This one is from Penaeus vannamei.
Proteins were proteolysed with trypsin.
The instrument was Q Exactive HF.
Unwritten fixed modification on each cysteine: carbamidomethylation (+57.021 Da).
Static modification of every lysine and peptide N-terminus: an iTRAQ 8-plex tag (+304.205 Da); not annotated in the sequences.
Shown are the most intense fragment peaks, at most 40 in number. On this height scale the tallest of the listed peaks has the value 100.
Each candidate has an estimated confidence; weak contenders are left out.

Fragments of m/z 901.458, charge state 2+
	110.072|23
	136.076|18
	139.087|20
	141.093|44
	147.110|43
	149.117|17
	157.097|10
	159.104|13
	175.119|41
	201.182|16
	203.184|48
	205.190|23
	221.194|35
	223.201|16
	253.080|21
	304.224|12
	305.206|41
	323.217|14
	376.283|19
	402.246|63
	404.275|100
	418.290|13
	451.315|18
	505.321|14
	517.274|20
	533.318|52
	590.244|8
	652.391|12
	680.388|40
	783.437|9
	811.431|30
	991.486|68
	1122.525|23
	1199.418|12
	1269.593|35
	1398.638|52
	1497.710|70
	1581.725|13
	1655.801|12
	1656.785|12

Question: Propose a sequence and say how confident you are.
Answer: VEFMPTFEDQVR (99%)

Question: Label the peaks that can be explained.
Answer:
y1 175.119
a1 376.283
y3 402.246
b1 404.275
a2 505.321
y4 517.274
b2 533.318
internal PTFED 590.244
a3 652.391
b3 680.388
a4 783.437
b4 811.431
y8 991.486
y9 1122.525
y10 1269.593
y11 1398.638

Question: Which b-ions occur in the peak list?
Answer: b1, b2, b3 and b4.

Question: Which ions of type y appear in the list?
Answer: y1, y3, y4, y8, y9, y10 and y11.